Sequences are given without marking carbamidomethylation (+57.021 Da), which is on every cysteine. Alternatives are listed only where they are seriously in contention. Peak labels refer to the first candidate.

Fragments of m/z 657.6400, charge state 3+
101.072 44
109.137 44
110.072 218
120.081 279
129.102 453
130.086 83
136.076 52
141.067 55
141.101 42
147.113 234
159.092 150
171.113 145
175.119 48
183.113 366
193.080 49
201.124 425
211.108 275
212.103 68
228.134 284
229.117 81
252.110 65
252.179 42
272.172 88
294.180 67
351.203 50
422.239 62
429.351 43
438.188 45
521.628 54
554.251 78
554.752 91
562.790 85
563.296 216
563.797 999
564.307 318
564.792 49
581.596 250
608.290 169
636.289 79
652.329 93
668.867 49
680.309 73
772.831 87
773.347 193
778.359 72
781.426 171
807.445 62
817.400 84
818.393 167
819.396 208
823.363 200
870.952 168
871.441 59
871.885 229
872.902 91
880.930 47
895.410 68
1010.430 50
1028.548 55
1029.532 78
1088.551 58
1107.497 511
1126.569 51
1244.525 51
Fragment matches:
101.072 imm(Q)
110.072 imm(H)
120.081 imm(F)
129.102 y1-H2O
130.086 y1-NH3
147.113 y1
159.092 imm(W)
211.108 b2-NH3
228.134 b2
294.180 y2
351.203 y3
422.239 y4
438.188 internal-WNH
554.251 y10++
554.752 y10++ 13C
581.596 y15+++
636.289 internal-PTWNH
652.329 y6
772.831 y13++
823.363 y14++
871.885 y15++
895.410 y8
1010.430 y9
1107.497 y10
Matches: {"LNPTWNHPDQDTEAGFK with an M+1 precursor": "probable"}
Mods: none; Formula: C87H124N24O29; Calculated mass: 1968.8966 Da; Protein: MYG1 exonuclease (MYG1, Q9HB07); Species: Homo sapiens; Measured neutral mass: 1969.898 Da (M+1 peak); Order not shown by the fragments: L1-N2, W5-H7, Q10-D11, T12-E13

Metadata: Biological source: Homo sapiens. Proteins were subjected to digestion with trypsin. Fragmentation method: HCD.